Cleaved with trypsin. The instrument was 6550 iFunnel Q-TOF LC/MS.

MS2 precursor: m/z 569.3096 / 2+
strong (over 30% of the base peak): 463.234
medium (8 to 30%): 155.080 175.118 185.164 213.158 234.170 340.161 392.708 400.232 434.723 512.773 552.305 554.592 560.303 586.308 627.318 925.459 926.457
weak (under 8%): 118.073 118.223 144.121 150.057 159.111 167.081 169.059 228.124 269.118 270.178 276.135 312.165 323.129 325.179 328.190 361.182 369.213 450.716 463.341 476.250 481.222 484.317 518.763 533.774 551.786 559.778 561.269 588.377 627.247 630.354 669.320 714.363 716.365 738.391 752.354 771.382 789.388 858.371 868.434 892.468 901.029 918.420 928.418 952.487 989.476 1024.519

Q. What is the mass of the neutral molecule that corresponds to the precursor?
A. 1136.605 Da, the result of (m/z minus 1.00728) times 2.

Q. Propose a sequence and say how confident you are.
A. LVGPGQWPGAR 99%

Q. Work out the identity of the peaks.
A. 175.118 is y1 | 400.232 is y4 | 586.308 is y5 | 714.363 is y6 | 771.382 is y7 | 868.434 is y8 | 434.723 is y8++ | 925.459 is y9 | 463.234 is y9++ | 1024.519 is y10 | 512.773 is y10++ | 213.158 is b2 | 270.178 is b3 | 552.305 is b6 | 738.391 is b7 | 892.468 is b9 | 185.164 is a2 | 560.303 is prec-H2O++ | 155.080 is int GP | 340.161 is int GPGQ

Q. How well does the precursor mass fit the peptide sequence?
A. Calc. m/z 569.3118, error -3.9 ppm.

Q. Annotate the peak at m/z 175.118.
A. The signal at m/z 175.118 corresponds to y1, namely the last residue (R), charge 1+.

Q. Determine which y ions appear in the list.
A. y1, y4, y5, y6, y7, y8, y9 and y10.

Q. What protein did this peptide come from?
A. Flavin-containing monooxygenase 3 (FMO3, P31513), residues 473 to 483.